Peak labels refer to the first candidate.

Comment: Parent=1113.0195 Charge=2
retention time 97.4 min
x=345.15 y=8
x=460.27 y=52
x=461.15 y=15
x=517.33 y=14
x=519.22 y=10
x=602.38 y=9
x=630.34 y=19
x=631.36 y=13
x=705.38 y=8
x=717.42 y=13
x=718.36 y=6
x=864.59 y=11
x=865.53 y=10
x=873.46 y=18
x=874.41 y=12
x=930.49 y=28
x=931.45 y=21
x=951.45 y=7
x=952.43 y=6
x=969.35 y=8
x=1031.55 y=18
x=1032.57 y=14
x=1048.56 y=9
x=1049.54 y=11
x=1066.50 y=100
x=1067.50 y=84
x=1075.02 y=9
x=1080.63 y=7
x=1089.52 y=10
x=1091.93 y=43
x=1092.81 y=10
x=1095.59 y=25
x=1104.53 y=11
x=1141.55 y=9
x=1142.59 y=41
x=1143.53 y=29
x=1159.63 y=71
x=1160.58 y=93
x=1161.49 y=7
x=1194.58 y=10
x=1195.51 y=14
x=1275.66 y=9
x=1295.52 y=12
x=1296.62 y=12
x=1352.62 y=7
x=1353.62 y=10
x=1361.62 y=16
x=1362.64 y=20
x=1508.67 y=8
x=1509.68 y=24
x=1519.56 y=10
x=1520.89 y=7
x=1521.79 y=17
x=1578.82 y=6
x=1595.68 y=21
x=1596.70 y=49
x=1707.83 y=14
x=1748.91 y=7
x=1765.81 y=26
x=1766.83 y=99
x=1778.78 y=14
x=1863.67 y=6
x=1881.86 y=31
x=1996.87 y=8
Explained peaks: 519.22 is y5, 705.38 is y6 +W, 873.46 is y8 +PA, 930.49 is y9 +G, 1031.55 is y10 +T, 1159.63 is y11 +Q, 1361.62 is y13 +SN[Deamidated], 1508.67 is y14 +F, 1595.68 is y15 +S, 1765.81 is y17 +GI, 345.15 is b1 +[TMT6plex]-D, 460.27 is b2 +D, 517.33 is b3 +G, 630.34 is b4 +I, 717.42 is b5 +S, 864.59 is b6 +F, 951.45 is b7 +S, 1066.50 is b8 +N[Deamidated], 1194.58 is b9 +Q, 1295.52 is b10 +T, 1352.62 is b11 +G, 1520.89 is b13 +PA, 1141.55 is y11-18, 1142.59 is y11-17, 1578.82 is y15-17, 1748.91 is y17-17, 1048.56 is b8-18, 1049.54 is b8-17, 602.38 is a4, 461.15 is b2 iso1, 718.36 is b5 iso1, 874.41 is y8 iso1, 1032.57 is y10 iso1, 1067.50 is b8 iso1, 1143.53 is y11-17 iso1, 1296.62 is b10 iso1
Interpretation: [TMT6plex]-DDGISFSN[Deamidated]QTGPAWAGSER
Estimated probability: 0.99
Mods: a TMT 6/10/11-plex tag on the N-terminus and deamidation on N8 | Chemical formula: C92[13C]4H142N25[15N]O35 | Share of listed intensity explained: 56% | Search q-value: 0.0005 | Protein match: Eukaryotic translation initiation factor 2 subunit 2 (EIF2S2, P20042) | Location: 154-172 | Organism: Homo sapiens | Stretches of unproven order: P12-A13, A15-R19

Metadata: The sample under study is from Homo sapiens. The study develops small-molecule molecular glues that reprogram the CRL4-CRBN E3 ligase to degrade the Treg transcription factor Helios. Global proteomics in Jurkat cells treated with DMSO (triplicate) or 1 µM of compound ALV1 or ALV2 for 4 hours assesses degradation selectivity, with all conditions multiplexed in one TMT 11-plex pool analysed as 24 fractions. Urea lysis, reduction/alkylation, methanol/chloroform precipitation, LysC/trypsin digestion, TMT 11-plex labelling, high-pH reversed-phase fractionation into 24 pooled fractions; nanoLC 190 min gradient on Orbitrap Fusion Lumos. Sample conditions: run type: fraction series; strain: Jurkat; material: cells; health: T-cell acute lymphoblastic leukemia cell line; time: 4 hours; tmt channels: vehicle (DMSO) x3, ALV1 1 µM, ALV2 1 µM; fraction: 8. Protease for the digest: trypsin. Spectra were recorded on Orbitrap Fusion Lumos using CID fragmentation. Fragment tolerance: 0.5 m/z.